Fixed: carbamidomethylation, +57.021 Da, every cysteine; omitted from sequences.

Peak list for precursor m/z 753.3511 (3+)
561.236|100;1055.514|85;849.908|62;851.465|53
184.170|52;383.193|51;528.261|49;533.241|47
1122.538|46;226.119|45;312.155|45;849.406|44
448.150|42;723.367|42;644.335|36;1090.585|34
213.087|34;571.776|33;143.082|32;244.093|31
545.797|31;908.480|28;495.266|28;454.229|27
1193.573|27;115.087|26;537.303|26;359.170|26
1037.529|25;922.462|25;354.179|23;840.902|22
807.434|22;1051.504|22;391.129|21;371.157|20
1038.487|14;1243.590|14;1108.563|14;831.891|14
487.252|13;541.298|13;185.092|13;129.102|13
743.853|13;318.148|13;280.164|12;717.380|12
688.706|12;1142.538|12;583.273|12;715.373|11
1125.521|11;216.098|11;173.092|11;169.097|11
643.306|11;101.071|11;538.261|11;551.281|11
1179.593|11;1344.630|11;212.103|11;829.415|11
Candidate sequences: {"NEM[+15.9949]GIPQQTTSPENAGPQNTK": "very high, 99%"}
Mass error: +1.5 ppm
Bonds covered: 11 of 20
Order not fixed by the main ion series: N1-E2, P6-Q8, P12-E13, G16-K21
Marked peaks:
- immonium Q, 101.071
- y1-H2O, 129.102
- y3-NH3++, 173.092
- a2, 216.098
- internal-AGP, 226.119
- b2, 244.093
- internal-M[+15.9949]GI, 318.148
- internal-PQQ, 354.179
- b3, 391.129
- b4, 448.150
- y10++, 528.261
- a5, 533.241
- b5, 561.236
- y11++, 571.776
- internal-PQQTTS, 643.306
- y6, 644.335
- y7, 715.373
- y8, 829.415
- y16-NH3++, 840.902
- y16++, 849.406
- y16++ isotope, 849.908
- y10-NH3, 1038.487
- y10, 1055.514
- y11-NH3, 1125.521
- y11, 1142.538
- y12, 1243.590
- y13, 1344.630

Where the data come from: The analysed material came from Homo sapiens. The sample: material: cells; strain: 143B.TK- and its rho0 derivative (mixed); method: SILAC labelling, Q Exactive; silac mix: rho0 cells versus parental 143B.TK- cells. Peptides were produced with trypsin as the protease. Fragmentation | HCD.